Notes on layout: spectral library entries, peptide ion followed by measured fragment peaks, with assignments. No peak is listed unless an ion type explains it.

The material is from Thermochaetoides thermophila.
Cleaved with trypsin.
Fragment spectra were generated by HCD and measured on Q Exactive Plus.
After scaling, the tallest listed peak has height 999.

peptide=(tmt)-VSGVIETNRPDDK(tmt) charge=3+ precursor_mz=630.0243
213.09 [33] "internal PD" | 230.17 [874] "whole tag" | 243.13 [33] "internal IE" | 244.13 [35] "internal SGV" | 301.24 [210] "a1"
329.24 [344] "b1" | 352.19 [146] "y4(2+)" | 376.27 [692] "y1" | 416.27 [91] "b2" | 421.73 [78] "y5-NH3(2+)"
430.25 [51] "y5(2+)" | 473.29 [158] "b3" | 478.75 [43] "y6-NH3(2+)" | 491.30 [582] "y2" | 537.79 [460] "y7(2+)"
544.37 [105] "a4" | 572.36 [483] "b4" | 593.34 [377] "b9(2+)" | 606.33 [146] "y3" | 624.02 [244] "p-H2O(3+)"
624.35 [330] "p-NH3(3+)" | 658.85 [89] "y9(2+)" | 685.44 [371] "b5" | 699.38 [746] "b11(2+)" | 703.38 [999] "y4"
708.39 [106] "y10(2+)" | 736.90 [153] "y11(2+)" | 756.90 [652] "b12(2+)" | 780.41 [850] "y12(2+)" | 786.49 [40] "a6"
814.49 [492] "b6" | 842.46 [73] "y5-NH3" | 1029.57 [73] "b8"
Probability: 99%

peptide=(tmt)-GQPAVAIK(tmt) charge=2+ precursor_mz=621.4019
230.17 [730] "whole tag" | 287.19 [181] "b1" | 339.20 [43] "internal PAVA" | 376.28 [866] "y1" | 387.26 [399] "a2"
415.25 [795] "b2" | 489.36 [500] "y2" | 512.30 [48] "b3" | 555.34 [51] "a4" | 560.40 [335] "y3"
583.34 [177] "b4" | 612.89 [157] "p-NH3(2+)" | 654.41 [67] "a5" | 659.47 [133] "y4" | 682.41 [228] "b5"
730.50 [49] "y5" | 753.44 [297] "b6" | 827.56 [999] "y6" | 866.53 [222] "b7"
Probability: 99%